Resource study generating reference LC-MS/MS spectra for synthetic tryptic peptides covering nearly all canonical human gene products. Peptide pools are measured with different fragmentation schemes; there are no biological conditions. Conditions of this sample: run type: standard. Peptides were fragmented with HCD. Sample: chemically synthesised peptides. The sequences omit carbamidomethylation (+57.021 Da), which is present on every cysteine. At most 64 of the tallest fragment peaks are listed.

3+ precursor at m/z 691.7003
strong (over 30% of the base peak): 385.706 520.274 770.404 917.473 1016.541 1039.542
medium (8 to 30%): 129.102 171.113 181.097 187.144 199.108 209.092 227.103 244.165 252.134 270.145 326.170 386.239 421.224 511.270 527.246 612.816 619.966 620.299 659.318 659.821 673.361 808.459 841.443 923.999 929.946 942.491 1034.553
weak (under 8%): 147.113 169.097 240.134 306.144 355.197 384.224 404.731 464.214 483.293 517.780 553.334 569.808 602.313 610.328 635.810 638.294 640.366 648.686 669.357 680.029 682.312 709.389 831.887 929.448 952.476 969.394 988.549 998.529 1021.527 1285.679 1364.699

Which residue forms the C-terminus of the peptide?
It is lysine (K).

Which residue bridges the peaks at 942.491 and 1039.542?
The difference is 97.051, which corresponds to proline (P), residue mass 97.053.

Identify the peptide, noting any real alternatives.
EPPASKVPEVPTAPATDAAPK (very high, 99%)

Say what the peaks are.
mz,ion
147.113,y1
244.165,y2
386.239,y4
602.313,y6
770.404,y8
385.706,y8^2
841.443,y9
421.224,y9^2
942.491,y10
1039.542,y11
520.274,y11^2
569.808,y12^2
1364.699,y14
923.999,y19^2
648.686,y20^3
227.103,b2
709.389,b7
355.197,b7^2
1034.553,b10
517.780,b10^2
129.102,y1-H2O
1021.527,y11-H2O
511.270,y11-H2O^2
209.092,b2-H2O
306.144,b3-H2O
464.214,b5-H2O
917.473,b9-H2O
1016.541,b10-H2O
1285.679,b13-H2O
199.108,a2
169.097,internal-PA
240.134,internal-APA
252.134,internal-PTA-H2O
270.145,internal-PTA
326.170,internal-VPE
384.224,internal-PASK
483.293,internal-PASKV
527.246,internal-PATDAA